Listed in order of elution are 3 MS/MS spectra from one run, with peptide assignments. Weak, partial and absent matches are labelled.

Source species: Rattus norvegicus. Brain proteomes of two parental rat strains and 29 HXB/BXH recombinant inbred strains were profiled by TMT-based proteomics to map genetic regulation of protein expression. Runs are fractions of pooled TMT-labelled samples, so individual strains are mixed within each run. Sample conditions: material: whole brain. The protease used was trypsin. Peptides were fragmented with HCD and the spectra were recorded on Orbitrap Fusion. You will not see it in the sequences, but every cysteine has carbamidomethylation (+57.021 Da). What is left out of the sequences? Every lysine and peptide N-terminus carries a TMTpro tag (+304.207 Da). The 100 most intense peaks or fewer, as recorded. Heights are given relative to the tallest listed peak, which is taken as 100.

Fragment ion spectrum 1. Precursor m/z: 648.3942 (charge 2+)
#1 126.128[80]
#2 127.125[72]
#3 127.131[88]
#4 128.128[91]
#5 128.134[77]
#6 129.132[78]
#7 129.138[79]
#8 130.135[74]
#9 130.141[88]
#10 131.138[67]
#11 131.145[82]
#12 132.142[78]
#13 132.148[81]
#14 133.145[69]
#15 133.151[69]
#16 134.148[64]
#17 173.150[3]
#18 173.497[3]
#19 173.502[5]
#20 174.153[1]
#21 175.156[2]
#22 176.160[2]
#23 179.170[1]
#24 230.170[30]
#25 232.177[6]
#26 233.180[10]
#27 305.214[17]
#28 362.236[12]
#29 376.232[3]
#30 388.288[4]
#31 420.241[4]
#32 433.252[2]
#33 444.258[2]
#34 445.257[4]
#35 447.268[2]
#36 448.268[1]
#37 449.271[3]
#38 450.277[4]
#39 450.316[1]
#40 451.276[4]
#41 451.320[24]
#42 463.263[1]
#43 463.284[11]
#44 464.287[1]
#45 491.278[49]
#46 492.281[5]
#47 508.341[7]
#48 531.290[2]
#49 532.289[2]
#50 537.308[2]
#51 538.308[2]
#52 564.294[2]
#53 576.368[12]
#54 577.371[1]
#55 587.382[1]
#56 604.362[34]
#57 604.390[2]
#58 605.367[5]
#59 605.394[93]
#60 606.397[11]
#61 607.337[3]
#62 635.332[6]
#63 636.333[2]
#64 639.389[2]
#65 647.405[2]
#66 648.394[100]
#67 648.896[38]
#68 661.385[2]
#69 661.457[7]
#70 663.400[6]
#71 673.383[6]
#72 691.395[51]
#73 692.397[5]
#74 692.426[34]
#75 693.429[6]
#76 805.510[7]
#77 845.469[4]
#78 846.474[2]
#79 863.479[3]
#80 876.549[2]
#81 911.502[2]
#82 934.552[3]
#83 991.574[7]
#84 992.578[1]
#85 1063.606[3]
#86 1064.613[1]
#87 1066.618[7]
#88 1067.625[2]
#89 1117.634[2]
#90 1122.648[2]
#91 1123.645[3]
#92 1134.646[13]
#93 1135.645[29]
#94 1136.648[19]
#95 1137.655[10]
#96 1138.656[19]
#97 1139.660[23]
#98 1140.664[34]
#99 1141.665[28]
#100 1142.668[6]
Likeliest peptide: GEISPGK [high, 90%]
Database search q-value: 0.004
Protein's organism: Rattus norvegicus
Peak assignments: 648.394: p 2+, 605.394: y3, 128.128: tag reporter, 130.141: tag reporter, 127.131: tag reporter, 131.145: tag reporter, 132.148: tag reporter, 126.128: tag reporter, 129.138: tag reporter, 132.142: tag reporter, 129.132: tag reporter, 128.134: tag reporter, 130.135: tag reporter, 127.125: tag reporter, 133.145: tag reporter, 133.151: tag reporter, 131.138: tag reporter, 134.148: tag reporter, 691.395: b4, 491.278: b2, 648.896: p 2+ isotope, 692.426: y4, 604.362: b3, 451.320: y1, 305.214: whole tag, 576.368: a3, 362.236: b1, 606.397: y3 isotope, 463.284: a2, 508.341: y2, 805.510: y5, 693.429: y4 isotope, 673.383: b4-H2O, 663.400: a4, 692.397: b4 isotope, 605.367: b3 isotope, 492.281: b2 isotope, 845.469: b6, 934.552: y6, 639.389: p-H2O 2+, 846.474: b6 isotope, 577.371: a3 isotope, 587.382: y3-H2O, 464.287: a2 isotope

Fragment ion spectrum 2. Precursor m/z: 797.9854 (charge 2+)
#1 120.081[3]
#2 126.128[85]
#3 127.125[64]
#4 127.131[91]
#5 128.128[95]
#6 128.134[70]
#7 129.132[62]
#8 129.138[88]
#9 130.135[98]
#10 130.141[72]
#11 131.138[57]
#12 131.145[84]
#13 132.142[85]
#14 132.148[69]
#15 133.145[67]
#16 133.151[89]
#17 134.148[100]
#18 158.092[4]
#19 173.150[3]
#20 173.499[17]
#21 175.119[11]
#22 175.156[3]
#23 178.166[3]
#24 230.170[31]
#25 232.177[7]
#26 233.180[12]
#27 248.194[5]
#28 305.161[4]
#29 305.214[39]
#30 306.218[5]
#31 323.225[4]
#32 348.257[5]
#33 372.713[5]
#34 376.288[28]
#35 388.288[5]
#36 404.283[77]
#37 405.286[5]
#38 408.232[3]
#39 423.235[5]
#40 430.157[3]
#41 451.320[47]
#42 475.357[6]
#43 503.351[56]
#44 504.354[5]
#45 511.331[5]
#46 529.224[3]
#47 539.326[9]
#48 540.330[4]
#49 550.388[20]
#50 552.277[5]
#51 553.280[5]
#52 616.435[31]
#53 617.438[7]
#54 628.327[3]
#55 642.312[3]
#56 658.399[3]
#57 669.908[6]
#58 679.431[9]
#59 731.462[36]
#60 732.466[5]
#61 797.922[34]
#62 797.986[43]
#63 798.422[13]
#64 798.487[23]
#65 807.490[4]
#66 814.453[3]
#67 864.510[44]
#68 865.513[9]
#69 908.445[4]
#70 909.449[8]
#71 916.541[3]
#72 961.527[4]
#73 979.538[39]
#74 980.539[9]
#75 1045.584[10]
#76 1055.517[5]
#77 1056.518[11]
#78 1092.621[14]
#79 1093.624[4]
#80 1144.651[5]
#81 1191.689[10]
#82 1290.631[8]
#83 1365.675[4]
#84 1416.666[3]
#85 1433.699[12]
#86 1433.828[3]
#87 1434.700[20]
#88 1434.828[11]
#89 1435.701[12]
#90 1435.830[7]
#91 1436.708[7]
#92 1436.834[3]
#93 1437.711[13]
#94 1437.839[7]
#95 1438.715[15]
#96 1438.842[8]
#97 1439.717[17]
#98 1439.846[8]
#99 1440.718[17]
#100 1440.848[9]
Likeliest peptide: VVLDGQDLK [low, 60%]; or VVLGDQDLK [very low, 10%]
These differ by one swap of neighbours.
Peak assignments (best match): 134.148: tag reporter, 130.135: tag reporter, 128.128: tag reporter, 127.131: tag reporter, 133.151: tag reporter, 129.138: tag reporter, 126.128: tag reporter, 132.142: tag reporter, 131.145: tag reporter, 404.283: b1, 130.141: tag reporter, 128.134: tag reporter, 132.148: tag reporter, 133.145: tag reporter, 127.125: tag reporter, 129.132: tag reporter, 131.138: tag reporter, 503.351: b2, 451.320: y1, 864.510: y5, 797.986: p 2+, 979.538: y6, 305.214: whole tag, 731.462: b4, 616.435: b3, 376.288: a1, 798.487: p 2+ isotope, 1092.621: y7, 1191.689: y8, 679.431: y3, 865.513: y5 isotope, 980.539: y6 isotope, 617.438: b3 isotope, 475.357: a2, 1144.651: b8, 732.466: b4 isotope, 405.286: b1 isotope, 504.354: b2 isotope, 306.218: whole tag isotope, 807.490: y4, 961.527: y6-H2O, 1093.624: y7 isotope, 916.541: b6

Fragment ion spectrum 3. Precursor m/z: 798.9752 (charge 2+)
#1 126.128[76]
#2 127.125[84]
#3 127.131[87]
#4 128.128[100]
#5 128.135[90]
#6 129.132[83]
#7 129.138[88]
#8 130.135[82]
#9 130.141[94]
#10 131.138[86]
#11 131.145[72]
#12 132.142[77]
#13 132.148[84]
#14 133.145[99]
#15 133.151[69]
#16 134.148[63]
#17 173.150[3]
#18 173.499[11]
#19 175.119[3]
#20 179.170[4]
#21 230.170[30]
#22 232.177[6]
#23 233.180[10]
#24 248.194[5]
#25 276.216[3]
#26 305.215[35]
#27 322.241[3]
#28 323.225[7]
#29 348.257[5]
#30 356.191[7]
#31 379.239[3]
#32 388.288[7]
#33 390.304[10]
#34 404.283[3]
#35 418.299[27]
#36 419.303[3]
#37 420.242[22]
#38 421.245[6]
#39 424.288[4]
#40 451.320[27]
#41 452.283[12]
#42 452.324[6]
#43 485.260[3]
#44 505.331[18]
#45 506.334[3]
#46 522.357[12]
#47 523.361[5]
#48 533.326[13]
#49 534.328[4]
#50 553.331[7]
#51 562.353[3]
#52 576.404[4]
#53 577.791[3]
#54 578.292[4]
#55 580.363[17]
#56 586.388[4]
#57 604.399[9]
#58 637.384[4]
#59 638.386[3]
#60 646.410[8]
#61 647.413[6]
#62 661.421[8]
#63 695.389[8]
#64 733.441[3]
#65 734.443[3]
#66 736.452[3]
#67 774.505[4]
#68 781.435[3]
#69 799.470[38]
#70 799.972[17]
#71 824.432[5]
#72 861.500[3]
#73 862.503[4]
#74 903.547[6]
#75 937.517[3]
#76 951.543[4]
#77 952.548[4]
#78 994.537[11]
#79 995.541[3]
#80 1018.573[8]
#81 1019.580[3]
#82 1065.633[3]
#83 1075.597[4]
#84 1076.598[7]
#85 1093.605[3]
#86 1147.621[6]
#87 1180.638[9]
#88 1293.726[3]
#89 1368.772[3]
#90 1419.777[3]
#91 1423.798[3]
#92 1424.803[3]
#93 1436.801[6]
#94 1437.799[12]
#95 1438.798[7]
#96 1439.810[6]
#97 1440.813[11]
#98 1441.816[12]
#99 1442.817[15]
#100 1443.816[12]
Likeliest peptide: DIISQVDAK [high, 95%]
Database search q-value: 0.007
Peak assignments: 128.128: tag reporter, 133.145: tag reporter, 130.141: tag reporter, 128.135: tag reporter, 129.138: tag reporter, 127.131: tag reporter, 131.138: tag reporter, 132.148: tag reporter, 127.125: tag reporter, 129.132: tag reporter, 130.135: tag reporter, 132.142: tag reporter, 126.128: tag reporter, 131.145: tag reporter, 133.151: tag reporter, 134.148: tag reporter, 305.215: whole tag, 451.320: y1, 420.242: b1, 505.331: a2, 533.326: b2, 522.357: y2, 646.410: b3, 647.413: b3 isotope, 452.324: y1 isotope, 421.245: b1 isotope, 523.361: y2 isotope, 951.543: y6, 1075.597: b7, 534.328: b2 isotope, 952.548: y6 isotope, 637.384: y3, 861.500: b5, 736.452: y4, 733.441: b4, 734.443: b4 isotope, 506.334: a2 isotope, 638.386: y3 isotope